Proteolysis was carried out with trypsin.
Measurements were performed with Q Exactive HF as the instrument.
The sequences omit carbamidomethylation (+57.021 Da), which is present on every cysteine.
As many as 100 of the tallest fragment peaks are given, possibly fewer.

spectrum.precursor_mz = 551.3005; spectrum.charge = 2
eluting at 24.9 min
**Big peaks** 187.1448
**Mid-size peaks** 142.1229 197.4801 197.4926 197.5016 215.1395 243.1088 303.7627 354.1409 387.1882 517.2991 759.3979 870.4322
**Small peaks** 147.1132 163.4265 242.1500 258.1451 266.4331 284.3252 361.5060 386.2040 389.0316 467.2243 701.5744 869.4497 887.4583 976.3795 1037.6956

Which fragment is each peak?
147.1132 → y1
517.2991 → y4
759.3979 → y6
887.4583 → y7
215.1395 → b2
258.1451 → y2-H2O
386.2040 → y3-H2O
387.1882 → y3-NH3
869.4497 → y7-H2O
870.4322 → y7-NH3
187.1448 → a2
242.1500 → IQ internal
243.1088 → QN internal

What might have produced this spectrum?
1) TIQNQLQEK (confident, 98%)

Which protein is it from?
Integrin subunit alpha M (ITGAM, F7ASK6), residues 351 to 359.

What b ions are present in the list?
b2.